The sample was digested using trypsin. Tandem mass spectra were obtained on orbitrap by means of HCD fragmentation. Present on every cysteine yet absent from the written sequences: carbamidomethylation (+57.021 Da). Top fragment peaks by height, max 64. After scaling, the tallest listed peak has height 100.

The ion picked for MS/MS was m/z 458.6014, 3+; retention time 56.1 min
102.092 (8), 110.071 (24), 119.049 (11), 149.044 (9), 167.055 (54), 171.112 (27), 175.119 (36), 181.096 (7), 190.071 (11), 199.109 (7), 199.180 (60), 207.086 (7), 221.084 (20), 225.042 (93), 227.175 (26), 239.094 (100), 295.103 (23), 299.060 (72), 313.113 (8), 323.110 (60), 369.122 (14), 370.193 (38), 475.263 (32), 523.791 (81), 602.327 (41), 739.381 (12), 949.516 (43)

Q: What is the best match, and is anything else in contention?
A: LLTPPLHGAALDR
Assignment confidence: confident

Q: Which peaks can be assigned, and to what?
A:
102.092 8 unknown
110.071 24 immonium H
119.049 11 unknown
149.044 9 unknown
167.055 54 unknown
171.112 27 int TP-CO
175.119 36 y1
181.096 7 int TP-H2O
190.071 11 unknown
199.109 7 int TP
199.180 60 a2
207.086 7 unknown
221.084 20 unknown
225.042 93 unknown
227.175 26 b2
239.094 100 unknown
295.103 23 unknown
299.060 72 unknown
313.113 8 unknown
323.110 60 unknown
369.122 14 unknown
370.193 38 y7++
475.263 32 y9++
523.791 81 y10++
602.327 41 y6
739.381 12 y7
949.516 43 y9

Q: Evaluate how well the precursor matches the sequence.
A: The calculated m/z is 458.6015, so the error is -0.2 ppm.

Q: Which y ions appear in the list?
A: y1, y6, y7, y9 and y10.

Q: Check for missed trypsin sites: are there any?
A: Missed cleavages: none.

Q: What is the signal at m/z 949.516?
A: The peak at m/z 949.516 is assigned to y9, which represents the last 9 residues (PLHGAALDR), charge 1+.